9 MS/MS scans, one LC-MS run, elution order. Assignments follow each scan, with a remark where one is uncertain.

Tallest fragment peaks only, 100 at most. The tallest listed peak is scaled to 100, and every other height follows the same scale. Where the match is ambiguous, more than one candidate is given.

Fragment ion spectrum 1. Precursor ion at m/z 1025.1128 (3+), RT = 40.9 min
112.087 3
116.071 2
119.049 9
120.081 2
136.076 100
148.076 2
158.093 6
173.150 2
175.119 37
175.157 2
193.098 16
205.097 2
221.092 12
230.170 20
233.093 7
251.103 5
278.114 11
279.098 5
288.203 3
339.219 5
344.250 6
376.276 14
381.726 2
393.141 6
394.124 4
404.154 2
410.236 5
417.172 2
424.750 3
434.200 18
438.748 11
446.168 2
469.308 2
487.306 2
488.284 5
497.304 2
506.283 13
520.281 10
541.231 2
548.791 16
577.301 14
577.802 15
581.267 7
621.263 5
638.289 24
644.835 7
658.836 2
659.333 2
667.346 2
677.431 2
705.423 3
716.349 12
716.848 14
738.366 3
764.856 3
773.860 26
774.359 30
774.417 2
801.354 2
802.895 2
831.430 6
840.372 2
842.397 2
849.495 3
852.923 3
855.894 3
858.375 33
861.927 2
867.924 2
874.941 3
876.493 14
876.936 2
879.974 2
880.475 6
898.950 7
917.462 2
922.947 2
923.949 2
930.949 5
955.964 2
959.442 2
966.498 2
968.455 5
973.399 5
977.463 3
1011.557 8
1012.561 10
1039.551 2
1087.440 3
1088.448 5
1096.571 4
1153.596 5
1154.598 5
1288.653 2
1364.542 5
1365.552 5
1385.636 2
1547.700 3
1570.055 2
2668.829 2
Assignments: no ion series assigned
Suggested sequence: no peptide assigned

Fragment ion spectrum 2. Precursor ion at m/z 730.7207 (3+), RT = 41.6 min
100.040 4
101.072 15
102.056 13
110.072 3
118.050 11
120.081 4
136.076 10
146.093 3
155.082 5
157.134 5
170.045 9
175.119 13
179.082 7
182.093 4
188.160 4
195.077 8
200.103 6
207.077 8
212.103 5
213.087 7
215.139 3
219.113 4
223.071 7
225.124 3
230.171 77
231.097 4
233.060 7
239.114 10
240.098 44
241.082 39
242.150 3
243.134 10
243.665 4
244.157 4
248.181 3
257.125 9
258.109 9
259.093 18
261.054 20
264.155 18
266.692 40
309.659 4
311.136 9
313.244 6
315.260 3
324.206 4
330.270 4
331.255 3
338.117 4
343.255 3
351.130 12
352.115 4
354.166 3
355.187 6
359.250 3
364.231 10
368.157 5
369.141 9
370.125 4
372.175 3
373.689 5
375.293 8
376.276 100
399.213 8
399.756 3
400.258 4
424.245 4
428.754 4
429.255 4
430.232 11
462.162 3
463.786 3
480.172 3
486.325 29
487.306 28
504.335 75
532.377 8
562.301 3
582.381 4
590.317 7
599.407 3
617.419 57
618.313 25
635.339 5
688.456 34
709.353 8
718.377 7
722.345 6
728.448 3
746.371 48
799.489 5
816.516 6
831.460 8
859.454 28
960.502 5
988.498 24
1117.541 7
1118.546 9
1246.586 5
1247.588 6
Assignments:
376.276 y(1)
230.171 tag ion
504.335 y(2)
617.419 y(3)
746.371 b(3)
240.098 internal-EQ-H2O
241.082 internal-EE-H2O
688.456 y(4)
486.325 y(2)-H2O
859.454 b(4)
487.306 y(2)-NH3
618.313 b(2)
988.498 b(5)
259.093 internal-EE
101.072 imm(Q)
102.056 imm(E)
430.232 b(4)++
243.134 internal-LE
257.125 internal-QQ
1118.546 b(6) isotope
258.109 internal-EQ
831.460 a(4)
1117.541 b(6)
718.377 a(3)
590.317 a(2)
200.103 internal-QA
816.516 y(5)
1247.588 b(7) isotope
799.489 y(5)-NH3
373.689 b(3)++
1246.586 b(7)
960.502 a(5)
231.097 internal-EE-CO
309.659 b(2)++
244.157 y(2)-NH3++
372.175 internal-LEE
354.166 internal-LEE-H2O
359.250 y(1)-NH3
599.407 y(3)-H2O
215.139 internal-LE-CO
242.150 internal-QL
225.124 internal-LE-H2O
Suggested sequence: (tmt)-C(cam)K(succ)QLEEEQQALQK(tmt)
Confidence in the match: 90%
Protein: Tropomyosin beta chain (Tpm2, P58774)

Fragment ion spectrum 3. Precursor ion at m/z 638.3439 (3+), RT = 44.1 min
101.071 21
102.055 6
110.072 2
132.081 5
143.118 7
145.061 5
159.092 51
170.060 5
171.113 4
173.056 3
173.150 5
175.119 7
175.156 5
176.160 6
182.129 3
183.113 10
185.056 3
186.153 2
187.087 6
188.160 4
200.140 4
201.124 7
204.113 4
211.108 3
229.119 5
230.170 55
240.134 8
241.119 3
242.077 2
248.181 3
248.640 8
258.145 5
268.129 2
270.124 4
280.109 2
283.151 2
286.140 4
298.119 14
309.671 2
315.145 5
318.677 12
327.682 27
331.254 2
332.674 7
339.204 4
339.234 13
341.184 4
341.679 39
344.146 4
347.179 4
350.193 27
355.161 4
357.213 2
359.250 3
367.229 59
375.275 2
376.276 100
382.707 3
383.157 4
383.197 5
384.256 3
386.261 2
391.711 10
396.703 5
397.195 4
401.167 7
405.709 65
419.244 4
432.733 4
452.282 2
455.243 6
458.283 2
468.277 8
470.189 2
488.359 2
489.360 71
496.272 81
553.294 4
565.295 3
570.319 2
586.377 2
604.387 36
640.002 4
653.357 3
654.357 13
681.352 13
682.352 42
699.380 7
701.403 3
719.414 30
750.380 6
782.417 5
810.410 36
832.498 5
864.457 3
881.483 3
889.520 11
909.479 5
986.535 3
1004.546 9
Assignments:
376.276 y(1)
496.272 b(2)
489.360 y(2)
405.709 b(4)++
367.229 b(1)
230.170 tag ion
159.092 imm(W)
682.352 b(3)
341.679 b(3)++
604.387 y(3)
810.410 b(4)
719.414 y(4)
101.071 imm(Q)
339.234 a(1)
654.357 a(3)
889.520 y(6)
1004.546 y(7)
468.277 a(2)
248.640 b(2)++
201.124 internal-LD-CO
332.674 b(3)-H2O++
143.118 internal-GL-CO
401.167 internal-N(deam)GLD
455.243 b(5)++
102.055 imm(E)
909.479 b(5)
832.498 y(5)
782.417 a(4)
229.119 internal-LD
315.145 internal-WQ
145.061 internal-N(deam)G-CO
396.703 b(4)-H2O++
286.140 internal-N(deam)GL
344.146 internal-LDD
171.113 internal-GL
397.195 b(4)-NH3++
701.403 y(4)-H2O
359.250 y(1)-NH3
173.056 internal-N(deam)G
881.483 a(5)
986.535 y(7)-H2O
110.072 imm(H)
586.377 y(3)-H2O
Suggested sequence: (tmt)-HEWQVN(deam)GLDDIK(tmt)
Confidence in the match: 99%
Protein: Cofilin-2 (Cfl2, P45591)

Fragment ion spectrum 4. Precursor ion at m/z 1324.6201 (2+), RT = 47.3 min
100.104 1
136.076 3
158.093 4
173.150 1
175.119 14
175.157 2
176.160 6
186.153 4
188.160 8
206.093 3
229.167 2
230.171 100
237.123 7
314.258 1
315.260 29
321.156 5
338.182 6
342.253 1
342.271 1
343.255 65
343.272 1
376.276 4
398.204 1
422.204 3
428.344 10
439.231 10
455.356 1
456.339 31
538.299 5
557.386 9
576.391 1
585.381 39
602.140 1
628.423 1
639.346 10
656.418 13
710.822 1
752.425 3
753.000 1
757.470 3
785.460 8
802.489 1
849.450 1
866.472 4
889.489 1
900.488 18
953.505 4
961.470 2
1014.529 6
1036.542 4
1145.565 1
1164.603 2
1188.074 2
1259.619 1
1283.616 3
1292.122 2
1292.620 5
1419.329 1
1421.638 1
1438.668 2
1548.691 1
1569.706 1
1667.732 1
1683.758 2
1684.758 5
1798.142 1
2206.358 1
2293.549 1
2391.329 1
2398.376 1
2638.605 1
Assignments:
230.171 tag ion
343.255 b(1)
585.381 b(3)
456.339 b(2)
315.260 a(1)
900.488 b(6)
175.119 y(1)
656.418 b(4)
439.231 y(3)
428.344 a(2)
639.346 y(5)
557.386 a(3)
785.460 b(5)
338.182 y(2)
1014.529 b(7)
1292.620 prec-CH4SO++
321.156 y(2)-NH3
538.299 y(4)
1036.542 y(9)-CH4SO
866.472 y(7)
158.093 y(1)-NH3
953.505 y(8)
136.076 imm(Y)
422.204 y(3)-NH3
757.470 a(5)
752.425 y(6)
1259.619 b(9)
628.423 a(4)
1145.565 b(8)
1548.691 b(11)
849.450 y(7)-NH3
Suggested sequence: (tmt)-LIEAEDNMNC(cam)Q(deam)M(ox)SNITVTYR
Confidence in the match: 55%
Other candidates: (tmt)-LIEAEDNMNC(cam)QM(ox)SNITVTYR isolated at M+1 (confidence 25%); (tmt)-LIEAEDNMN(deam)C(cam)QM(ox)SNITVTYR (confidence 10%)
Protein: Small nuclear ribonucleoprotein Sm D3 (Snrpd3, P62320)

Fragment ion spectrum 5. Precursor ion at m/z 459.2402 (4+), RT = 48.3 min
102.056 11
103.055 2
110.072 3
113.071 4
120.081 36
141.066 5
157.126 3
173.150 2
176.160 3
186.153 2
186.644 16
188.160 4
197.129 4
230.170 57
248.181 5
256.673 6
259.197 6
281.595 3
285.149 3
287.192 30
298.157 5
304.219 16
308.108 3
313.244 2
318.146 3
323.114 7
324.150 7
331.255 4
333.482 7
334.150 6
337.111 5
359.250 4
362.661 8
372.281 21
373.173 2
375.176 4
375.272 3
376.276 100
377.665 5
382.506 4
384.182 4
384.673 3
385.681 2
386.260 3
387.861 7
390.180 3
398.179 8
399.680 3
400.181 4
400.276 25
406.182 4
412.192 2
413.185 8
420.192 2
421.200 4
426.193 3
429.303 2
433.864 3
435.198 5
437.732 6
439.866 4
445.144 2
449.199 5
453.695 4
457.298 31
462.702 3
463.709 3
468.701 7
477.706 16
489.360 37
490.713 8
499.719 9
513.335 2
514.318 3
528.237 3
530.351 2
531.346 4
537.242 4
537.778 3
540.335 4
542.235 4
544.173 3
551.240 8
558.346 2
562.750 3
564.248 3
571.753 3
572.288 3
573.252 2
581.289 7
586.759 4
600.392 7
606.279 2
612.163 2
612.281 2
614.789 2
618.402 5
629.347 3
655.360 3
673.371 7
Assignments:
376.276 y(1)
230.170 tag ion
489.360 y(2)
120.081 imm(F)
457.298 b(3)
287.192 b(1)
400.276 b(2)
372.281 a(2)
102.056 imm(E)
673.371 b(5)
600.392 y(3)-H2O
581.289 y(8)++
259.197 a(1)
618.402 y(3)
540.335 b(4)-H2O
359.250 y(1)-NH3
572.288 y(8)-H2O++
655.360 b(5)-H2O
558.346 b(4)
530.351 a(4)
429.303 a(3)
Suggested sequence: (tmt)-GIGTDSAEFAELK(tmt) + a calcium ion in place of two protons (+37.947 Da) (site open)
Confidence in the match: 90%
Protein: CAP-Gly domain-containing linker protein 1 (Clip1, Q922J3)

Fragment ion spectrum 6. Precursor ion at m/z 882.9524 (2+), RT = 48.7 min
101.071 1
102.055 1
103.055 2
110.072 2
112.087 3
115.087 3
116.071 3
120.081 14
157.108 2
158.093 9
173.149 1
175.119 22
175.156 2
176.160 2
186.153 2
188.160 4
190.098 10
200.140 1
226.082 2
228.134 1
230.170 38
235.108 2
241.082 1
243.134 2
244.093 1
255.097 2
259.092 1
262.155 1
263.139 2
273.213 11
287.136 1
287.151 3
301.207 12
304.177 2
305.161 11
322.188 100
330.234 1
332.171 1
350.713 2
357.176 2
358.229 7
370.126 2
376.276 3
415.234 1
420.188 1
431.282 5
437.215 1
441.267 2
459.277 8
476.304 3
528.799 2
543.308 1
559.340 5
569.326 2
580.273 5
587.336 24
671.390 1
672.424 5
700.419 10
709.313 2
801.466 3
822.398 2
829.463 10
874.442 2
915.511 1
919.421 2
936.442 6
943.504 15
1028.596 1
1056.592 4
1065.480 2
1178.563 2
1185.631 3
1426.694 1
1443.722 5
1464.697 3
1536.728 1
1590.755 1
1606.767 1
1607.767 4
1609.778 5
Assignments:
322.188 y(2)
230.170 tag ion
587.336 b(4)
175.119 y(1)
943.504 b(7)
120.081 imm(F)
301.207 b(1)
305.161 y(2)-NH3
273.213 a(1)
700.419 b(5)
829.463 b(6)
158.093 y(1)-NH3
459.277 b(3)
358.229 b(2)
936.442 y(7)
1443.722 b(11)
431.282 a(3)
580.273 y(4)
559.340 a(4)
672.424 a(5)
1056.592 b(8)
112.087 imm(R-NH3)
1185.631 b(9)
801.466 a(6)
1464.697 y(12)
157.108 y(1)-H2O
874.442 prec-NH3++
357.176 internal-IEN
1178.563 y(9)
304.177 y(2)-H2O
1065.480 y(8)
919.421 y(7)-NH3
441.267 b(3)-H2O
569.326 b(4)-H2O
243.134 internal-IE
822.398 y(6)
709.313 y(5)
226.082 internal-EN-H2O
330.234 a(2)
420.188 y(3)-NH3
259.092 internal-E(me)D
1028.596 a(8)
915.511 a(7)
228.134 internal-NI
200.140 internal-NI-CO
244.093 internal-EN
101.071 imm(Q)
437.215 y(3)
102.055 imm(E)
1426.694 b(11)-NH3
241.082 internal-E(me)D-H2O
287.136 internal-GTQ
Suggested sequence: (tmt)-AGTQIENIEE(me)DFR
Confidence in the match: 90%

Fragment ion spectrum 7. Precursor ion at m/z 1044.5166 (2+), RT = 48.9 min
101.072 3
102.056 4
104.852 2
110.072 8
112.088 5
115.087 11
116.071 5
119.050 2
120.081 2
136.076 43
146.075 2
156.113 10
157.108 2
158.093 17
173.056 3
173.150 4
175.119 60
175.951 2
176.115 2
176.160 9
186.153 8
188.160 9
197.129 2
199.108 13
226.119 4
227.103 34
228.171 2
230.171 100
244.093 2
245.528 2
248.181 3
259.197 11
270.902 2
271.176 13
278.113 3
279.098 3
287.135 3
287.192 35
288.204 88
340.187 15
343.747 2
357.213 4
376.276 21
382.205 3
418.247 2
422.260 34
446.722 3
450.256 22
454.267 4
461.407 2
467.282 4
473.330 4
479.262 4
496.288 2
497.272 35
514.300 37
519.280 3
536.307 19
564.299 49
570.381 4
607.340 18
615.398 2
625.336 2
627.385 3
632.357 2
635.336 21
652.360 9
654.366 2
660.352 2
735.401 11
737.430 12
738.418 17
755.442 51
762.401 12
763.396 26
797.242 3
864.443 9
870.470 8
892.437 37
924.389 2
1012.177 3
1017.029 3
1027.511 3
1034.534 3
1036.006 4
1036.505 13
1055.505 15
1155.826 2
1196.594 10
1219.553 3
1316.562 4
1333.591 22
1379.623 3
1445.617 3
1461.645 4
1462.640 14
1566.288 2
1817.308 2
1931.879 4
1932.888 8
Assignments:
230.171 tag ion
288.204 y(2)
175.119 y(1)
755.442 y(6)
564.299 b(3)
136.076 imm(Y)
514.300 y(4)
892.437 b(6)
497.272 y(4)-NH3
287.192 b(1)
227.103 internal-PE
422.260 a(2)
763.396 b(5)
450.256 b(2)
1333.591 b(9)
635.336 b(4)
536.307 a(3)
607.340 a(4)
738.418 y(6)-NH3
158.093 y(1)-NH3
340.187 internal-IPE
1055.505 b(7)
271.176 y(2)-NH3
199.108 internal-PE-CO
737.430 y(6)-H2O
259.197 a(1)
735.401 a(5)
1196.594 y(9)
864.443 a(6)
870.470 y(7)
112.088 imm(R-NH3)
102.056 imm(E)
1461.645 b(10)
1316.562 b(9)-NH3
1036.006 prec-NH3++
279.098 internal-YD
627.385 y(5)
278.113 internal-YN
101.072 imm(Q)
1027.511 a(7)
496.288 y(4)-H2O
157.108 y(1)-H2O
244.093 internal-DQ
Suggested sequence: (tmt)-GYNAQEYYDQIPELR
Confidence in the match: 75%
Other candidates: another sequence or form (confidence 25%)

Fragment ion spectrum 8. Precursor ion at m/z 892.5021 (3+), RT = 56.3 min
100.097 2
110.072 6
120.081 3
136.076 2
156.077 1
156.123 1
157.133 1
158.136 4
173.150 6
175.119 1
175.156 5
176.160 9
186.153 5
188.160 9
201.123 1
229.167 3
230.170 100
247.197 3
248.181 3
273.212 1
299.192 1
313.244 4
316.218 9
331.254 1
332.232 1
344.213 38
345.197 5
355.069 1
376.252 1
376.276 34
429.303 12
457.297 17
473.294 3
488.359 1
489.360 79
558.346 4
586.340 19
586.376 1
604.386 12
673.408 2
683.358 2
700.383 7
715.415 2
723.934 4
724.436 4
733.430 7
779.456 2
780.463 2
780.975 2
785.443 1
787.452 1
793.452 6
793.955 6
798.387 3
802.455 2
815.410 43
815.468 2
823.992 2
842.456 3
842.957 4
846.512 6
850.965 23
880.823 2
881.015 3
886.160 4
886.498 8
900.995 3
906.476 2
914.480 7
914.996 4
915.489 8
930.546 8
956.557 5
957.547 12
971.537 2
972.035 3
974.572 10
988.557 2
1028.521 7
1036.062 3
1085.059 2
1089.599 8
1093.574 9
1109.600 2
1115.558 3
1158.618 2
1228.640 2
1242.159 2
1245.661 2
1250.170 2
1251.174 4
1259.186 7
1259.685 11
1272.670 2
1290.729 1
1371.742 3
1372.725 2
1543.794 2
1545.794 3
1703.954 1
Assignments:
230.170 tag ion
489.360 y(2)
815.410 b(5)
344.213 b(1)
376.276 y(1)
850.965 b(11)++
586.340 b(3)
457.297 b(2)
957.547 y(6)-NH3
429.303 a(2)
604.386 y(3)
974.572 y(6)
1093.574 b(15)++
316.218 a(1)
930.546 y(12)++
915.489 b(6) isotope
1089.599 y(7)
886.498 prec-NH3+++
733.430 y(4)
700.383 b(4)
914.480 b(6)
1028.521 b(7)
793.955 b(10)++ isotope
846.512 y(5)
793.452 b(10)++
956.557 y(6)-H2O
914.996 b(12)++
558.346 a(3)
842.957 b(11)-NH3++ isotope
724.436 y(8)++ isotope
723.934 y(8)++
886.160 prec-H2O+++
842.456 b(11)-NH3++
1115.558 b(8)
1036.062 b(14)++
473.294 internal-K(tmt)D
881.015 y(11)++
972.035 b(13)++ isotope
798.387 b(5)-NH3
823.992 y(10)++
906.476 b(12)-NH3++
673.408 internal-SLK(tmt)D
683.358 b(4)-NH3
1228.640 b(9)
1085.059 b(15)-NH3++
1109.600 y(15)++
971.537 b(13)++
715.415 y(4)-H2O
201.123 internal-SL
586.376 y(3)-H2O
Suggested sequence: (tmt)-NLENDVNSLK(tmt)DQLEDLK(tmt) isolated at M+1
Confidence in the match: 99%
Protein: Rho-associated protein kinase 2 (Rock2, P70336)

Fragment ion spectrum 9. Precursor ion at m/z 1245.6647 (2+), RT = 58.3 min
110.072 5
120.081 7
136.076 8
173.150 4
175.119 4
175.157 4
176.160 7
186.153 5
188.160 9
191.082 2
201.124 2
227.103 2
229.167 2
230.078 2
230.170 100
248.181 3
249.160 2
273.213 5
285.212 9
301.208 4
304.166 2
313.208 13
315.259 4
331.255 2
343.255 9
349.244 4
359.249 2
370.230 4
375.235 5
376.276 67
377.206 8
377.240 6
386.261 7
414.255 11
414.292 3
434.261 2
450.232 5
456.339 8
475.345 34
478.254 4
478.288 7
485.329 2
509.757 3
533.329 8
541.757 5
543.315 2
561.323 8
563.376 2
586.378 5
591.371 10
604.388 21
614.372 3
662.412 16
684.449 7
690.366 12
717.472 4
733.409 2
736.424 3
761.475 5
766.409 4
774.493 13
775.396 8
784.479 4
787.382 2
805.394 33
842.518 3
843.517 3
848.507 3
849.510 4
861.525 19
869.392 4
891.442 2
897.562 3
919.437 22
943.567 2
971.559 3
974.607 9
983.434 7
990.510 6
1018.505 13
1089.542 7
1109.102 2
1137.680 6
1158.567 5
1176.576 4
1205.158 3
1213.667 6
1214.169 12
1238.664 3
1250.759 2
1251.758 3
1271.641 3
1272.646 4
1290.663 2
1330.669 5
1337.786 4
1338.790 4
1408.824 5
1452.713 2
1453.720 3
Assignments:
230.170 tag ion
376.276 y(1)
475.345 y(2)
805.394 b(5)-CH4SO
919.437 b(6)-CH4SO
604.388 y(3)
861.525 y(6)
1018.505 b(7)-CH4SO
774.493 y(5)
690.366 b(4)-CH4SO
1214.169 prec-CH4SO++ isotope
414.255 b(2)-CH4SO
974.607 y(7)
377.206 b(1)
136.076 imm(Y)
561.323 b(3)-CH4SO
120.081 imm(F)
1089.542 b(8)-CH4SO
983.434 b(6)
1137.680 y(8)
1213.667 prec-CH4SO++
586.378 y(3)-H2O
1408.824 y(11)
1176.576 b(9)-CH4SO
717.472 y(4)
478.254 b(2)
1338.790 y(10) isotope
1337.786 y(10)
869.392 b(5)
1453.720 b(11)-CH4SO isotope
843.517 y(6)-H2O
1251.758 y(9) isotope
1250.759 y(9)
1452.713 b(11)-CH4SO
359.249 y(1)-NH3
Suggested sequence: (tmt)-M(ox)TFEN(deam)NVASLYLSGIEVK(tmt)
Confidence in the match: 90%
Protein: Titin (Ttn, A2ASS6)

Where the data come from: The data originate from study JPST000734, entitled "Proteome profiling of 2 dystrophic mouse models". The sample was taken from Mus musculus. Sample details: strain: C57BL/6 background; material: tibialis anterior muscle; health: mixed: healthy and Duchenne muscular dystrophy models; multiplexed genotypes: wild type, mdx, mdx52 (3 mice each); fraction: IEF fraction 26. Enzyme used for proteolysis: trypsin. The mass spectrometer used was Q Exactive, with HCD as the fragmentation method.